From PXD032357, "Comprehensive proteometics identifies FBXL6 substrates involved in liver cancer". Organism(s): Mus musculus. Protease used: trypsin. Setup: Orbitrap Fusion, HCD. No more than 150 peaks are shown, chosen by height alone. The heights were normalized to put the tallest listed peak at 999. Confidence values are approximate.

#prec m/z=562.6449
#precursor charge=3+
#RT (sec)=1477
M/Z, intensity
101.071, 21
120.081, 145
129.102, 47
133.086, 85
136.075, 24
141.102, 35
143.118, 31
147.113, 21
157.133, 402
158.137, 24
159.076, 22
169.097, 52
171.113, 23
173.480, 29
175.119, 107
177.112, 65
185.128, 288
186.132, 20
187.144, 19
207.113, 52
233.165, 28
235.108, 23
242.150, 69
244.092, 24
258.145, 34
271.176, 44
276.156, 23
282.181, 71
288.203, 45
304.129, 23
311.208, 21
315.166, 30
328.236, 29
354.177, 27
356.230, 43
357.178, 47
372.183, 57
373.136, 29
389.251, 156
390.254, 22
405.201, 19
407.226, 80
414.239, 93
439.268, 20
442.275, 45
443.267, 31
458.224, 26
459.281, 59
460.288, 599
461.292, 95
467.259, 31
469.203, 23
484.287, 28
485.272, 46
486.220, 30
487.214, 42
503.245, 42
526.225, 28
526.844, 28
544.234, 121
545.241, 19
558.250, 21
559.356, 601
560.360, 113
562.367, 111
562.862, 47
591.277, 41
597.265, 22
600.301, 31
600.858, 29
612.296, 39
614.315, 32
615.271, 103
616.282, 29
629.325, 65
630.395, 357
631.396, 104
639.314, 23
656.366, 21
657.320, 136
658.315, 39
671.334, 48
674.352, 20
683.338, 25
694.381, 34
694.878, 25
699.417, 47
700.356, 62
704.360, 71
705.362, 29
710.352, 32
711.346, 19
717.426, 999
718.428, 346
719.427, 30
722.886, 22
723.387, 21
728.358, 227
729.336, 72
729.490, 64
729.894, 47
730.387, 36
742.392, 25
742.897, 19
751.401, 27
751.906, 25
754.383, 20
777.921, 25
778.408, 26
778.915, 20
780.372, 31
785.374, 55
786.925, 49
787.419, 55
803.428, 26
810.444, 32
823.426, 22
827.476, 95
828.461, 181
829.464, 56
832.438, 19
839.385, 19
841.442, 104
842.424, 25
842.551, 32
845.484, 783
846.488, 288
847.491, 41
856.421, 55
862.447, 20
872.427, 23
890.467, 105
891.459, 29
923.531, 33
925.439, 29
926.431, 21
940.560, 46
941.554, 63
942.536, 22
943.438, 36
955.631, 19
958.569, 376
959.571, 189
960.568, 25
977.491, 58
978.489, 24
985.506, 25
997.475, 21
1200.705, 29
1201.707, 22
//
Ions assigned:
- immonium Q, 101.071
- int. AV-CO, 143.118
- a2, 157.133
- a2 iso1, 158.137
- int. SA, 159.076
- int. AV, 171.113
- y1, 175.119
- b2, 185.128
- b2 iso1, 186.132
- b3, 242.150
- int. AGD, 244.092
- int. SAV, 258.145
- y2-NH3, 271.176
- y2, 288.203
- int. K(gg)I-CO, 328.236
- int. K(gg)I, 356.230
- b4, 357.178
- int. AGDE, 373.136
- y3, 389.251
- y3 iso1, 390.254
- y8-H2O^2, 414.239
- y4-H2O, 442.275
- y4-NH3, 443.267
- a5, 458.224
- y4, 460.288
- y4 iso1, 461.292
- int. EK(gg)I-H2O, 467.259
- int. DEK(gg)-H2O, 469.203
- int. K(gg)IQ, 484.287
- int. EK(gg)I, 485.272
- b5, 486.220
- int. DEK(gg), 487.214
- int. GDEK(gg), 544.234
- int. GDEK(gg) iso1, 545.241
- y5, 559.356
- y5 iso1, 560.360
- int. DEK(gg)I, 600.301
- y10^2, 600.858
- y6, 630.395
- y6 iso1, 631.396
- y7-H2O, 699.417
- b6-H2O, 710.352
- y7, 717.426
- y7 iso1, 718.428
- y7 iso2, 719.427
- y12^2, 722.886
- y12^2 iso1, 723.387
- b6, 728.358
- y13-H2O^2, 742.392
- y13-H2O^2 iso1, 742.897
- y13^2, 751.401
- y13^2 iso1, 751.906
- y14-H2O^2, 777.921
- y14-NH3^2, 778.408
- y14-NH3^2 iso1, 778.915
- y14^2, 786.925
- y14^2 iso1, 787.419
- b7-H2O, 823.426
- y8-H2O, 827.476
- y8-NH3, 828.461
- y8-NH3 iso1, 829.464
- b7, 841.442
- y8, 845.484
- y8 iso1, 846.488
- y8 iso2, 847.491
- y9-H2O, 940.560
- y9, 958.569
- y9 iso1, 959.571
- y9 iso2, 960.568
- y10, 1200.705
- y10 iso1, 1201.707
Ranked matches:
1) LAGDEK(gg)IQSAVATLR (0.99)
Chemical formula: C71H124N22O25
Theoretical neutral mass: 1684.9108 Da
Intensity explained: 71%
Bond coverage: 14 of 14
Measured neutral mass: 1684.913 Da
Residues the ladder does not order: none